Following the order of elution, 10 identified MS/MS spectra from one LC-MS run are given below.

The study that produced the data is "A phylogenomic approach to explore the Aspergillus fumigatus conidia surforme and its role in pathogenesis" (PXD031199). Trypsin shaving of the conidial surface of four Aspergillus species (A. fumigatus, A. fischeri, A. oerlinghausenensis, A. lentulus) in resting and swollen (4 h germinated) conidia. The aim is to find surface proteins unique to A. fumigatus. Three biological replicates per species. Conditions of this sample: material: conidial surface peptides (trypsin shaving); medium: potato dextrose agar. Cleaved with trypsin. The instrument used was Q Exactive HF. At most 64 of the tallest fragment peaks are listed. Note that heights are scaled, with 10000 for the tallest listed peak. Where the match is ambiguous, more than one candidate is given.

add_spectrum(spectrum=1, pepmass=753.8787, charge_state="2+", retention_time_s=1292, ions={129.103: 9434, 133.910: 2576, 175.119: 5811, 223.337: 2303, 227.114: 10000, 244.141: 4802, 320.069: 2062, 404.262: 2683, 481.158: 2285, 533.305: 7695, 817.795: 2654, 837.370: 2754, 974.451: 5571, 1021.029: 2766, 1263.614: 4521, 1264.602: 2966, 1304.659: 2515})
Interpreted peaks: 175.12 is y1; 404.26 is y3; 533.31 is y4; 1263.61 is y12; 244.14 is b2; 974.45 is b10; 227.11 is b2-NH3
Assignment: SRPSVSSSADEKTR (confidence 0.90)

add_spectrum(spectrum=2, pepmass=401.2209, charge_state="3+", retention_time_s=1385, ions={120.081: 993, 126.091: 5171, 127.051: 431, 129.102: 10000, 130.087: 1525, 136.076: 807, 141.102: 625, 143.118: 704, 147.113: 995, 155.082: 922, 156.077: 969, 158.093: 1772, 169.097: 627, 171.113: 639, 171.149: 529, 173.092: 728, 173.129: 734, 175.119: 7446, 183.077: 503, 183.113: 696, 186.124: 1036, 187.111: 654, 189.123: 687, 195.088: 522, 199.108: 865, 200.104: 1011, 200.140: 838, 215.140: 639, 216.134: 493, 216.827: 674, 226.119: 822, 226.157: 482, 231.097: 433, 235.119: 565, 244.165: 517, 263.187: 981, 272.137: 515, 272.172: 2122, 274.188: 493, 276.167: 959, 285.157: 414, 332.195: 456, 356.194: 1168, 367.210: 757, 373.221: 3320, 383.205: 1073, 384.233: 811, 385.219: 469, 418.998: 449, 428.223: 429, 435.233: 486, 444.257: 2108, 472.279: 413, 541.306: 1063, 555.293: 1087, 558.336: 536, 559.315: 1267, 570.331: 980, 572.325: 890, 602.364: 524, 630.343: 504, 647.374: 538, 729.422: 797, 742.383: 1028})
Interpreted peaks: 175.12 is y1; 276.17 is y2; 373.22 is y3; 187.11 is y3++; 444.26 is y4; 572.33 is y5; 472.28 is b4; 559.32 is b5; 630.34 is b6; 158.09 is y1-NH3; 356.19 is y3-NH3; 555.29 is y5-NH3; 541.31 is b5-H2O
Assignment: KLTESAQAPTR (confidence 0.99)

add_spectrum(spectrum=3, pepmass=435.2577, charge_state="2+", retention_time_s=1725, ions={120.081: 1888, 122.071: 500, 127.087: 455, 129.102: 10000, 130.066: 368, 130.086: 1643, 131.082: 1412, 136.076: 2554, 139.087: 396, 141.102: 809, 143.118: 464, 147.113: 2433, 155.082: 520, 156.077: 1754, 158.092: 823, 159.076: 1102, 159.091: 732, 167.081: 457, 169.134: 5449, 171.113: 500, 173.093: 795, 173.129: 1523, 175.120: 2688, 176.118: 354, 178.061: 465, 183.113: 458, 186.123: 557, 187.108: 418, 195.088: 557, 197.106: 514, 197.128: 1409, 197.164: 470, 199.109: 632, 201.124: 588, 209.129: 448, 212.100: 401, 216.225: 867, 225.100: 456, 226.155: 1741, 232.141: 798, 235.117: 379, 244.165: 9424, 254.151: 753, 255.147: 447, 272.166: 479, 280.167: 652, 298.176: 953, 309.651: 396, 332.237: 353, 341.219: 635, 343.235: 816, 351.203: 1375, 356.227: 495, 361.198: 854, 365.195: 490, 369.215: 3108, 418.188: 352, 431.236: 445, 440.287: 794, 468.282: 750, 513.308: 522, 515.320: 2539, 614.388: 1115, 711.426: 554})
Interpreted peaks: 147.11 is y1; 244.17 is y2; 343.24 is y3; 515.32 is y5; 614.39 is y6; 356.23 is y7++; 159.08 is b2; 129.10 is y1-H2O; 130.09 is y1-NH3; 226.16 is y2-H2O; 131.08 is a2; 280.17 is internal PVT-H2O; 298.18 is internal PVT; 369.22 is internal PVTA; 468.28 is internal PVTAV
Assignment: ASPVTAVPK (confidence 0.98)

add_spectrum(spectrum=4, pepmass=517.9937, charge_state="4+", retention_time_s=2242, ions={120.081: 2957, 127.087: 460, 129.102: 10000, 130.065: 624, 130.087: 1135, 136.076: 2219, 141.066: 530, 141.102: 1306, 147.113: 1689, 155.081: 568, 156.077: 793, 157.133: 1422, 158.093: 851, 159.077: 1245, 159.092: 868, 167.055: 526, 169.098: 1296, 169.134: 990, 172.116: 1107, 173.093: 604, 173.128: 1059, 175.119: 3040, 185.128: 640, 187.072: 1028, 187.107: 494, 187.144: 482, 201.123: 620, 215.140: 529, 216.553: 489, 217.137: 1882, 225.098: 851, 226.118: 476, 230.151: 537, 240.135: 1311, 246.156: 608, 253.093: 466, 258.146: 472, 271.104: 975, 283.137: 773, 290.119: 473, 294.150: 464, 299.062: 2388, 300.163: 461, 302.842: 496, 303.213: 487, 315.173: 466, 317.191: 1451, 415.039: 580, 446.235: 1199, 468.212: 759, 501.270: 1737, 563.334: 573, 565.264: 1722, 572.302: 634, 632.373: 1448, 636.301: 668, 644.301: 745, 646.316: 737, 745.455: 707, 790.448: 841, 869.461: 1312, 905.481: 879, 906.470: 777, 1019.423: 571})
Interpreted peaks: 175.12 is y1; 246.16 is y2; 317.19 is y3; 446.24 is y4; 646.32 is y6; 1019.42 is y9; 158.09 is y1-NH3; 300.16 is y3-NH3; 565.26 is y10-H2O++; 217.14 is a2; 136.08 is Y immonium
Assignment: MLADAEKYKEEDEAEAAR (confidence 0.90)

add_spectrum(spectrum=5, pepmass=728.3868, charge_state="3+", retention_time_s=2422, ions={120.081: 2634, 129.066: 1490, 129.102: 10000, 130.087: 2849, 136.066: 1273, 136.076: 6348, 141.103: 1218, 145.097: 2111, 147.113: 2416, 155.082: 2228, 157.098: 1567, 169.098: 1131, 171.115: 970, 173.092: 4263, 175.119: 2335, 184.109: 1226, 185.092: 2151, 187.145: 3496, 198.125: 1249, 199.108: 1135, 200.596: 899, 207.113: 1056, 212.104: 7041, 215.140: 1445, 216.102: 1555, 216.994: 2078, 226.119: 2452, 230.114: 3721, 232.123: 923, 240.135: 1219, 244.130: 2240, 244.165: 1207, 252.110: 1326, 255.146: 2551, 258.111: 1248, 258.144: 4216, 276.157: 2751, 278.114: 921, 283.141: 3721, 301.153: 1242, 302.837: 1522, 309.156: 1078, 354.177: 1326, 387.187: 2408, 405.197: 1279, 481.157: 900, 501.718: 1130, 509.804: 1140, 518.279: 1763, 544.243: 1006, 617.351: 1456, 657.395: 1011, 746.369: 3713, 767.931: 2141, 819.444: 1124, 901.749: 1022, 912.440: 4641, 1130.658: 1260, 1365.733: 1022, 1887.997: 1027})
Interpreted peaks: 147.11 is y1; 276.16 is y2; 405.20 is y3; 518.28 is y4; 617.35 is y5; 767.93 is y13++; 129.07 is b2; 230.11 is b3; 301.15 is b4; 129.10 is y1-H2O; 130.09 is y1-NH3; 258.14 is y2-H2O; 387.19 is y3-H2O; 212.10 is b3-H2O; 283.14 is b4-H2O; 354.18 is b5-H2O; 226.12 is internal ATA-H2O; 244.13 is internal ATA; 309.16 is internal NPP; 136.08 is Y immonium
Assignment: GATAAYNPPKRQPDVVIEEK (confidence 0.90)

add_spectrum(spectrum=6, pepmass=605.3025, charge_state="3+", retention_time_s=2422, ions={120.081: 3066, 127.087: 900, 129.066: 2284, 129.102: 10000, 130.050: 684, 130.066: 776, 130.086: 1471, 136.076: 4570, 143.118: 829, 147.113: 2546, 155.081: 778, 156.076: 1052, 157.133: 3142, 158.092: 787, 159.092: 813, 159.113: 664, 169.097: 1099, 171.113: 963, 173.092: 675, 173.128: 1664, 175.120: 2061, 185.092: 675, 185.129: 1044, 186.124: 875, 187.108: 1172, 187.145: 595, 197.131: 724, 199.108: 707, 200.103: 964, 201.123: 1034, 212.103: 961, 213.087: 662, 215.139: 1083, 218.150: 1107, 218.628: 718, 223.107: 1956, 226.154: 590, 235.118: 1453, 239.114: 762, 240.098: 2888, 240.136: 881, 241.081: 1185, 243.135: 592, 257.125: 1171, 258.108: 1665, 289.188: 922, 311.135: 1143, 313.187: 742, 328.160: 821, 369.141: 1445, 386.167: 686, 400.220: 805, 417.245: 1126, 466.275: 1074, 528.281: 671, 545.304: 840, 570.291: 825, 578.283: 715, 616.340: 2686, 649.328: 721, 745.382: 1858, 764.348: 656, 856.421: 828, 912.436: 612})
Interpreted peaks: 147.11 is y1; 218.15 is y2; 289.19 is y3; 417.25 is y4; 545.30 is y5; 616.34 is y6; 745.38 is y7; 185.13 is b2; 313.19 is b3; 570.29 is b5; 129.10 is y1-H2O; 130.09 is y1-NH3; 201.12 is y2-NH3; 400.22 is y4-NH3; 528.28 is y5-NH3; 856.42 is y8-NH3; 157.13 is a2; 328.16 is internal AQQ; 386.17 is internal QQE
Assignment: ALQQELEEQEAQQAAK (confidence 0.99)

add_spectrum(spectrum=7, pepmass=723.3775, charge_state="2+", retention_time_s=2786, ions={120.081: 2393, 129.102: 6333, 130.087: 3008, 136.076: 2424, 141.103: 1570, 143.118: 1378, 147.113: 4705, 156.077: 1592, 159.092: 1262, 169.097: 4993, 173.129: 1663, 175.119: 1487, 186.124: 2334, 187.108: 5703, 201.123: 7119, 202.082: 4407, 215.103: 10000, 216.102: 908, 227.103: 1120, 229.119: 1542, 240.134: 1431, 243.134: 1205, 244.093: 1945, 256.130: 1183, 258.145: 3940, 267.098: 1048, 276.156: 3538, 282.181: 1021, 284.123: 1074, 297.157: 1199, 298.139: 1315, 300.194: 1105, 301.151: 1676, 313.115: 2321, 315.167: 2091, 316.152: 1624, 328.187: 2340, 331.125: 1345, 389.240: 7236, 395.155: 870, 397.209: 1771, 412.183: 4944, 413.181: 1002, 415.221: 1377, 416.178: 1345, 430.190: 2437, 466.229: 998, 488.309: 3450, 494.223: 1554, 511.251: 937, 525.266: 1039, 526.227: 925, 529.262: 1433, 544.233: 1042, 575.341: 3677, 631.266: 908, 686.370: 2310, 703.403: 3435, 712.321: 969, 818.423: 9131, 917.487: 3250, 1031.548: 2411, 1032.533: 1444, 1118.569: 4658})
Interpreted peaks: 147.11 is y1; 276.16 is y2; 389.24 is y3; 488.31 is y4; 575.34 is y5; 703.40 is y6; 818.42 is y7; 917.49 is y8; 1031.55 is y9; 1118.57 is y10; 215.10 is b2; 328.19 is b3; 415.22 is b4; 529.26 is b5; 129.10 is y1-H2O; 130.09 is y1-NH3; 258.15 is y2-H2O; 686.37 is y6-NH3; 397.21 is b4-H2O; 511.25 is b5-H2O; 187.11 is a2; 300.19 is a3; 173.13 is internal IS-CO; 201.12 is internal IS; 202.08 is internal SN; 229.12 is internal DI; 243.13 is internal LE; 244.09 is internal DQ; 297.16 is internal ISN-H2O; 298.14 is internal DIS-H2O; 301.15 is internal SNV; 313.12 is internal DQS-H2O; 315.17 is internal ISN; 316.15 is internal DIS; 331.13 is internal DQS; 416.18 is internal SNVD
Assignment: VDISNVDQSVLEK (confidence 0.99)

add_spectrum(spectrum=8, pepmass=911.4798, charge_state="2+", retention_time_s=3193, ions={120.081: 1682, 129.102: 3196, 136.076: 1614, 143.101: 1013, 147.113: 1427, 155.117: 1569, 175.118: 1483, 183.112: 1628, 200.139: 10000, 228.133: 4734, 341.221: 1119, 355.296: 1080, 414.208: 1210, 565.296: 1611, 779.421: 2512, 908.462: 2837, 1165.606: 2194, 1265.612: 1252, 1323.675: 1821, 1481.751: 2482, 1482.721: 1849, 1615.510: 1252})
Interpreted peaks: 175.12 is y1; 565.30 is y5; 779.42 is y7; 908.46 is y8; 1165.61 is y11; 1323.68 is y13; 1481.75 is y15; 228.13 is b2; 341.22 is b3; 200.14 is a2
Assignment: NILGTGTGSLETLSTTTR (confidence 0.90)

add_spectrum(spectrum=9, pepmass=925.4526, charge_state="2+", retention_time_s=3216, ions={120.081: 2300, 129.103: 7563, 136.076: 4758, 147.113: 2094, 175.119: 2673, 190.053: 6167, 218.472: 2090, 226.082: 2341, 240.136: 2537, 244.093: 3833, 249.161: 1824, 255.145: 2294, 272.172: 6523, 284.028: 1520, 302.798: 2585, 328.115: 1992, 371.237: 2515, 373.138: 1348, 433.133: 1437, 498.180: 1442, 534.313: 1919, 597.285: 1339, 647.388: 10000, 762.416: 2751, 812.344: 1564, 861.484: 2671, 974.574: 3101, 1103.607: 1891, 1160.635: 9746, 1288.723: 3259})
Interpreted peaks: 175.12 is y1; 272.17 is y2; 371.24 is y3; 534.31 is y4; 647.39 is y5; 762.42 is y6; 861.48 is y7; 974.57 is y8; 1103.61 is y9; 1160.64 is y10; 1288.72 is y11; 190.05 is b1; 433.13 is b3; 255.15 is y2-NH3; 498.18 is b4-CH4SO; 812.34 is b7-CH4SO; 226.08 is internal EN-H2O; 244.09 is internal EN; 373.14 is internal ENE; 136.08 is Y immonium
Assignment: [+42.0106]-M[+15.9949]ENEKGEIVDLYVPR (confidence 0.99)

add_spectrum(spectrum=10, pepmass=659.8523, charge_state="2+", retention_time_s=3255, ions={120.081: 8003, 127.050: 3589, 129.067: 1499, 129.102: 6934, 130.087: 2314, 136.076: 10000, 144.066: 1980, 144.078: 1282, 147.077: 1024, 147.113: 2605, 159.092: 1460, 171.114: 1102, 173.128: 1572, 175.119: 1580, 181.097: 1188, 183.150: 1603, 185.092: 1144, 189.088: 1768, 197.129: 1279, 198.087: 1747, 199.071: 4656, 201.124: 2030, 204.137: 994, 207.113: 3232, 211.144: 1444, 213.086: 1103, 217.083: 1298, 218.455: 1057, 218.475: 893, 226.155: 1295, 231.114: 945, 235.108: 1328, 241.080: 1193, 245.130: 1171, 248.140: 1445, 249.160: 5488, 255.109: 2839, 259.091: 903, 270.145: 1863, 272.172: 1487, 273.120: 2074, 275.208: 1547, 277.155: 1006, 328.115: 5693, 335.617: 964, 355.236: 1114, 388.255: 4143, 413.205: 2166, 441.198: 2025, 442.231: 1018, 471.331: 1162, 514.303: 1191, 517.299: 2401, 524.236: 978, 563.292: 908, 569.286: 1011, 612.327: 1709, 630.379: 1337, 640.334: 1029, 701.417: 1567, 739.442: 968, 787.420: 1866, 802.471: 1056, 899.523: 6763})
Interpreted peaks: 147.11 is y1; 388.26 is y4; 517.30 is y5; 630.38 is y6; 701.42 is y7; 802.47 is y8; 899.52 is y9; 273.12 is b3; 129.10 is y1-H2O; 130.09 is y1-NH3; 127.05 is b2-H2O; 255.11 is b3-H2O; 270.15 is internal PTA; 120.08 is F immonium
Assignment: GSQFPTALEGALK (confidence 0.99)